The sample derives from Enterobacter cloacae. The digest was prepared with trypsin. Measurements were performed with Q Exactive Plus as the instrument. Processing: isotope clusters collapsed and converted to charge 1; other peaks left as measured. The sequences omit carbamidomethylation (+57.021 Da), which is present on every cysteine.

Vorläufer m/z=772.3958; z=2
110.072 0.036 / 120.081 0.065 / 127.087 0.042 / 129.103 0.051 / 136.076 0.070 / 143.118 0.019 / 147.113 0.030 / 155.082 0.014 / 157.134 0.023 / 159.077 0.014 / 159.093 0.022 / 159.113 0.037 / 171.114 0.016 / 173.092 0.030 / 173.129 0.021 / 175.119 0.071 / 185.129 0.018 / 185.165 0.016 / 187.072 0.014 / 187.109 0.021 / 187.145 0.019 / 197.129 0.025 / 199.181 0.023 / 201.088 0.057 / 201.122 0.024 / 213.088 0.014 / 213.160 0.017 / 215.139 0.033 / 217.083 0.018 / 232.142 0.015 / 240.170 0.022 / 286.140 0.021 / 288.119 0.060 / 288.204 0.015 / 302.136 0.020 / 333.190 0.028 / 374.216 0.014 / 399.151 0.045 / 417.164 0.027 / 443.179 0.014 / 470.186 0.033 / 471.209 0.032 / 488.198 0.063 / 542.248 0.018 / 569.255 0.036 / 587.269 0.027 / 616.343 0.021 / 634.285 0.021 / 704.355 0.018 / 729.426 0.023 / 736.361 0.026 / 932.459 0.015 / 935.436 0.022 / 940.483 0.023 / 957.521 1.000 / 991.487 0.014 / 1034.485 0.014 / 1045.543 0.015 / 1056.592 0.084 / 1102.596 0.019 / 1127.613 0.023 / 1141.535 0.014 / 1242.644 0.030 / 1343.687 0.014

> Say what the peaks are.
[(143.118, "internal-AV-CO"), (159.077, "internal-DA-CO"), (171.114, "internal-AV"), (173.092, "a2"), (175.119, "y1"), (187.072, "internal-DA"), (197.129, "internal-VP"), (201.088, "b2"), (217.083, "internal-TD"), (286.140, "internal-DAV"), (288.119, "internal-TDA"), (302.136, "b3"), (374.216, "y3"), (399.151, "b4-H2O"), (417.164, "b4"), (470.186, "b5-H2O"), (488.198, "b5"), (569.255, "b6-H2O"), (587.269, "b6"), (616.343, "y5"), (729.426, "y6"), (940.483, "y8-NH3"), (957.521, "y8"), (1056.592, "y9"), (1127.613, "y10"), (1242.644, "y11"), (1343.687, "y12")]

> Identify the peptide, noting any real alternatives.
{"AETDAVPMLLEQAR": 0.99}